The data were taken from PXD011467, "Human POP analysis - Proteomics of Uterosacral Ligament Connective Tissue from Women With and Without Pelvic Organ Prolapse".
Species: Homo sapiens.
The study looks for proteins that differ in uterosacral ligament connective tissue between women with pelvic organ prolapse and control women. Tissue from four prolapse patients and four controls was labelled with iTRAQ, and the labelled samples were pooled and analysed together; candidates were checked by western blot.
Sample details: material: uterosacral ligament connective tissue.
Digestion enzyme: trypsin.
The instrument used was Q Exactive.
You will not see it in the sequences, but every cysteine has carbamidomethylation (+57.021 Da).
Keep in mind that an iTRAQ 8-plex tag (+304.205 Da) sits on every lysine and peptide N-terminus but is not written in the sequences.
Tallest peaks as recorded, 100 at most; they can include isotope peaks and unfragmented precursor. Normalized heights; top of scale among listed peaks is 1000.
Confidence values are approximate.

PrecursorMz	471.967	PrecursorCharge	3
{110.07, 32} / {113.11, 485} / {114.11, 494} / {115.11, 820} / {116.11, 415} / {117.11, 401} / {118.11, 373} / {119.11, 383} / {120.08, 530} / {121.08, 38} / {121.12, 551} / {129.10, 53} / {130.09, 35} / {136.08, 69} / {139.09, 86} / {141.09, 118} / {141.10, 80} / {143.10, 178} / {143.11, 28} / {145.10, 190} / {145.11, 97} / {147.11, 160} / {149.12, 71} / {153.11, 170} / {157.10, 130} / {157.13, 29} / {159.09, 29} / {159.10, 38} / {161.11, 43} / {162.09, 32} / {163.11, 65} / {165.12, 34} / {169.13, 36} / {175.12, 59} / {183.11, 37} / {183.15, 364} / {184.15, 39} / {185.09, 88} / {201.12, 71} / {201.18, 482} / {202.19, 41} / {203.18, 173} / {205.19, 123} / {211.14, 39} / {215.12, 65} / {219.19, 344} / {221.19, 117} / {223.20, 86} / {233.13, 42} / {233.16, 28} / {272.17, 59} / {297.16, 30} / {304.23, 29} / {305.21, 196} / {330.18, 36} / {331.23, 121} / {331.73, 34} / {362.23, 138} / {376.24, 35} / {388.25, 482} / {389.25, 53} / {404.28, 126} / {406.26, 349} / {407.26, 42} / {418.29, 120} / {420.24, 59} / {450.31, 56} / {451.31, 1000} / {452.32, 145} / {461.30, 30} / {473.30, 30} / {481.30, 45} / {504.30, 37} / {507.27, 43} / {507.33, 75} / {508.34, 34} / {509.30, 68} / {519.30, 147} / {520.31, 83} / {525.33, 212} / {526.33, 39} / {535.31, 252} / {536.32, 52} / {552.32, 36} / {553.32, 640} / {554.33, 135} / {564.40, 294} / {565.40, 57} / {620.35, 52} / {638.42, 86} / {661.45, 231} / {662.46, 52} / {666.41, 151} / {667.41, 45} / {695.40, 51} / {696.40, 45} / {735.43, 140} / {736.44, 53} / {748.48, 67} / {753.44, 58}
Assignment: TFISPIK (prob. 0.99)
Modifications: only the fixed ones; Monoisotopic mass: 1412.8853 Da; Matched intensity: 56%; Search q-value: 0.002; Neutral mass: 1412.879 Da; Stretches of unproven order: none
Labelled peaks: reporter at 113.11; reporter at 114.11; reporter at 115.11; reporter at 116.11; reporter at 117.11; reporter at 118.11; reporter at 119.11; reporter at 121.12; tag ion at 305.21; y3++ at 331.23; y3++ M+1 at 331.73; b1+ at 406.26; b1+ M+1 at 407.26; y1+ at 451.31; y1+ M+1 at 452.32; a2+ at 525.33; a2+ M+1 at 526.33; b2-H2O+ at 535.31; b2-H2O+ M+1 at 536.32; b2+ at 553.32; b2+ M+1 at 554.33; y2+ at 564.40; y2+ M+1 at 565.40; a3+ at 638.42; y3+ at 661.45; y3+ M+1 at 662.46; b3+ at 666.41; b3+ M+1 at 667.41; b4-H2O+ at 735.43; b4-H2O+ M+1 at 736.44; y4+ at 748.48; b4+ at 753.44